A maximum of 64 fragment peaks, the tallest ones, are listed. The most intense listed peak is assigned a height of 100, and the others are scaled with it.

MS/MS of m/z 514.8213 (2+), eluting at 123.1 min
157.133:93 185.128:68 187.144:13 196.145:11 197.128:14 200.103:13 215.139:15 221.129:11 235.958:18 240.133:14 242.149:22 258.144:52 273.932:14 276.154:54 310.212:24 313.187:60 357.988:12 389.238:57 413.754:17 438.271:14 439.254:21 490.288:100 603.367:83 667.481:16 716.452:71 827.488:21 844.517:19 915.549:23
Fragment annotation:
y2 +EK	276.15
y3 +I	389.24
y4 +T	490.29
y5 +L	603.37
y6 +L	716.45
y7 +Q	844.52
y8 +A	915.55
b2 +LA	185.13
b3 +Q	313.19
y2-18	258.14
y7-17	827.49
y7-18^2	413.75
a2	157.13
internal LT-28	187.14
internal LT-18	197.13
internal AQ	200.10
internal LT	215.14
internal QL	242.15
Rank 1: LAQLLTIEK - low, 55%; or IAQLLLTEK - low, 45%

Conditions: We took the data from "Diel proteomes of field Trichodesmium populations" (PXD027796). Sample details: organism: Trichodesmium; material: colonies of mixed morphology; setting: open ocean surface, subtropical Atlantic; extract: SDS protein extract, tryptic digest. Proteolysis was carried out with trypsin. Tandem mass spectra were obtained on Q Exactive HF.